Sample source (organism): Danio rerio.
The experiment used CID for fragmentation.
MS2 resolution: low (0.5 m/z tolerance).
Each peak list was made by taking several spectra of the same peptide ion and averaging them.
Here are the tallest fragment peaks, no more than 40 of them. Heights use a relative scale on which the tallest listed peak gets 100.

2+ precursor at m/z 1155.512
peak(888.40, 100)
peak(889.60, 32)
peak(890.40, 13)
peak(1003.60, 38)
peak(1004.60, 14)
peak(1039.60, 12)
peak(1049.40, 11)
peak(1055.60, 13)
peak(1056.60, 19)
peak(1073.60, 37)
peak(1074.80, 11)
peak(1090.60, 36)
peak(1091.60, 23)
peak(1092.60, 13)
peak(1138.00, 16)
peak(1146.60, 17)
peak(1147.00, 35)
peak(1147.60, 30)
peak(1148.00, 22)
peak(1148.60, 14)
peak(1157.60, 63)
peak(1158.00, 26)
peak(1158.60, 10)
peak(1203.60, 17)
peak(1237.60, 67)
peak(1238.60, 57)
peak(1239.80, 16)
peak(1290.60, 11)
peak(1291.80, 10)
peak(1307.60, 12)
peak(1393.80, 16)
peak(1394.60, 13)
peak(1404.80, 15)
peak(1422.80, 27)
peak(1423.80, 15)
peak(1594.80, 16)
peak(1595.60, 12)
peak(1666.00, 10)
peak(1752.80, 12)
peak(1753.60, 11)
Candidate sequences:
1. NVC[Carbamidomethyl]AISASNGVFSDPC[Carbamidomethyl]YGTYK (probable)
Backbone bonds with an ion: 7 of 20
What each peak is:
peak(888.40, 100) = y7
peak(889.60, 32) = y7 13C
peak(890.40, 13) = ?
peak(1003.60, 38) = y8
peak(1004.60, 14) = y8 13C
peak(1039.60, 12) = ?
peak(1049.40, 11) = ?
peak(1055.60, 13) = b11-H2O
peak(1056.60, 19) = b11-NH3
peak(1073.60, 37) = b11
peak(1074.80, 11) = ?
peak(1090.60, 36) = y9
peak(1091.60, 23) = y9 13C
peak(1092.60, 13) = ?
peak(1138.00, 16) = ?
peak(1146.60, 17) = ?
peak(1147.00, 35) = parent-H2O²⁺
peak(1147.60, 30) = ?
peak(1148.00, 22) = ?
peak(1148.60, 14) = ?
peak(1157.60, 63) = ?
peak(1158.00, 26) = ?
peak(1158.60, 10) = ?
peak(1203.60, 17) = b12-NH3
peak(1237.60, 67) = y10
peak(1238.60, 57) = y10 13C
peak(1239.80, 16) = ?
peak(1290.60, 11) = b13-NH3
peak(1291.80, 10) = ?
peak(1307.60, 12) = b13
peak(1393.80, 16) = y12
peak(1394.60, 13) = ?
peak(1404.80, 15) = b14-H2O
peak(1422.80, 27) = b14
peak(1423.80, 15) = b14 13C
peak(1594.80, 16) = y14
peak(1595.60, 12) = ?
peak(1666.00, 10) = ?
peak(1752.80, 12) = y16
peak(1753.60, 11) = ?